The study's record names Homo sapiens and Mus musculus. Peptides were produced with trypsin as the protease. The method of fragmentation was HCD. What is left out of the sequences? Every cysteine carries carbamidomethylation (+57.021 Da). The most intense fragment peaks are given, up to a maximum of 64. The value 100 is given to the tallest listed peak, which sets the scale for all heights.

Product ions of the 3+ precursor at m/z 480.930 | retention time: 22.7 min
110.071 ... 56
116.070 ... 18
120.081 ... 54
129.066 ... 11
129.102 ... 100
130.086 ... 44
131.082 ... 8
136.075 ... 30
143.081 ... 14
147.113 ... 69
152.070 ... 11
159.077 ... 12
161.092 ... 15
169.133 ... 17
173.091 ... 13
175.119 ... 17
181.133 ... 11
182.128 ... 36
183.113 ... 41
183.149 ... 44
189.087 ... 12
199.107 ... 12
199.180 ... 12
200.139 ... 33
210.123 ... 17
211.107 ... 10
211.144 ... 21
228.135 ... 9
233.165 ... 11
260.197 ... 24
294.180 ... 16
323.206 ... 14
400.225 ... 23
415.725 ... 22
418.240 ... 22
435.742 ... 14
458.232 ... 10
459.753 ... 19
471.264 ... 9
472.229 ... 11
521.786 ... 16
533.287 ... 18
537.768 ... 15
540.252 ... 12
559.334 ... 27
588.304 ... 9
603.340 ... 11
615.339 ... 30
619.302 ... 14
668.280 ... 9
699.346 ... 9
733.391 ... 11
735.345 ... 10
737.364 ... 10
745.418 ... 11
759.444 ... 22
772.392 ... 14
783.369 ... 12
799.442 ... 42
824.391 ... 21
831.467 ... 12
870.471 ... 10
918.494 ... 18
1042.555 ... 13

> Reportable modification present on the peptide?
No, there is none to report.

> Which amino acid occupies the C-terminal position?
Lysine, symbol K.

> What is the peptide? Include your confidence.
STPLTAAPGGRGDLK
Estimated probability: 0.99

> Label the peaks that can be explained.
y1-18: 129.102
y1-17: 130.086
y1: 147.113
a2: 161.092
b2: 189.087
y2: 260.197
y8^2: 400.225
y13^3: 418.240
y9^2: 435.742
y10^2: 471.264
y11^2: 521.786
int. PGGRGD: 540.252
y8: 799.442
y9: 870.471
y11: 1042.555